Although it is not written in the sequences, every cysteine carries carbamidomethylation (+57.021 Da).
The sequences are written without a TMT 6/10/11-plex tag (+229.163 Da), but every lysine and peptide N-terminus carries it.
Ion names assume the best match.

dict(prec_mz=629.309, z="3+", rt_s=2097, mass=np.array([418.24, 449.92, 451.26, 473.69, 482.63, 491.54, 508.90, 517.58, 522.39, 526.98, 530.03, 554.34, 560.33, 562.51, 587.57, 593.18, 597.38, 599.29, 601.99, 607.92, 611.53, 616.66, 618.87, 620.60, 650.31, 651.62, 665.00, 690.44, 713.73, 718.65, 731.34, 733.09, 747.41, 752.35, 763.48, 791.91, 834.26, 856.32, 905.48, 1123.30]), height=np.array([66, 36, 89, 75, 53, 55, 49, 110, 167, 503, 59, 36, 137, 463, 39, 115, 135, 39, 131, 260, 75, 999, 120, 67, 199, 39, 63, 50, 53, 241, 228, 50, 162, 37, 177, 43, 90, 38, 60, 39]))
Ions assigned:
451.26,y(3)+
522.39,y(4)+
650.31,y(5)+
763.48,y(6)+
834.26,y(7)+
905.48,y(8)+
517.58,y(9)++
611.53,y(11)++
752.35,b(4)+
526.98,b(7)++
562.51,b(8)++
618.87,b(9)++
718.65,b(11)++
791.91,b(12)++
ID: QFCSTQAALQAM(+15.99)ER (near certain, 99%)
Explained intensity: 44%
Cleavages seen: 10 of 13
Neutral mass: 1884.905 Da

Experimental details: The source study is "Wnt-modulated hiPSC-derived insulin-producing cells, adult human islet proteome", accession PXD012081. The sample under study is from Homo sapiens. Conditions of this sample: run type: fraction series; material: hiPSC-derived pancreatic endocrine cells and adult pancreatic islets (mixed in TMT pool); extract: basic pH reversed-phase peptide fraction. Proteins were digested with trypsin. Instrument: Orbitrap Fusion; fragmentation: CID. The fragment scans are low resolution (about ±0.5 m/z).